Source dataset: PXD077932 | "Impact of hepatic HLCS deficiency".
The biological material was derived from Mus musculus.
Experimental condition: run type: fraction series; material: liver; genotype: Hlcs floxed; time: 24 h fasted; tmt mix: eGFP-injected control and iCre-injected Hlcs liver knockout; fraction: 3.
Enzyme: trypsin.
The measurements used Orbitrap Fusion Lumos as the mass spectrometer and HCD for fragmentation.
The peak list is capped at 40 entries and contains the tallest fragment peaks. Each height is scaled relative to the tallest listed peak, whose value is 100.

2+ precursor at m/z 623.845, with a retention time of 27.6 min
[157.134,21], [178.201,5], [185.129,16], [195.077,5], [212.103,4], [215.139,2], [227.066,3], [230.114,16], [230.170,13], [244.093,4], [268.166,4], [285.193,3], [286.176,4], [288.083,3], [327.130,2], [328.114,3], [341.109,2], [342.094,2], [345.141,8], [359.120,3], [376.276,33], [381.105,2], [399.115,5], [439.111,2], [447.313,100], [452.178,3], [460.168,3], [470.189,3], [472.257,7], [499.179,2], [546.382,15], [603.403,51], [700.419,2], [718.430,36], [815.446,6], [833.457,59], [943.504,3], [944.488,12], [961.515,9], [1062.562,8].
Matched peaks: y2 (447.313), y6 (833.457), y4 (603.403), y5 (718.430), y1 (376.276), a2 (157.134), internal TQ (230.114), b2 (185.129), y3 (546.382), cleaved tag (230.170), y7-NH3 (944.488), y7 (961.515), y8 (1062.562), internal TQD (345.141), y7-H2O^2 (472.257), y6-H2O (815.446), internal QD (244.093), b3 (286.176), b3-H2O (268.166), internal TQ-H2O (212.103), internal TQDD (460.168), internal DDG (288.083), y7-H2O (943.504), internal QDD (359.120), y5-H2O (700.419), internal TQD-H2O (327.130), internal LT (215.139)
Best candidate: ALTQDDGVAK(tmt)
Reliability: high, 99%
Mods: a TMT 6/10/11-plex tag on K10
Elemental formula: C50[13C]4H92N13[15N]O19
Monoisotopic mass: 1245.6768 Da
Share of listed intensity explained: 92%
Bonds covered: 8 of 9
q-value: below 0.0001
Protein's organism: Mus musculus
Observed mass: 1245.675 Da
Order taken from the database: A1-L2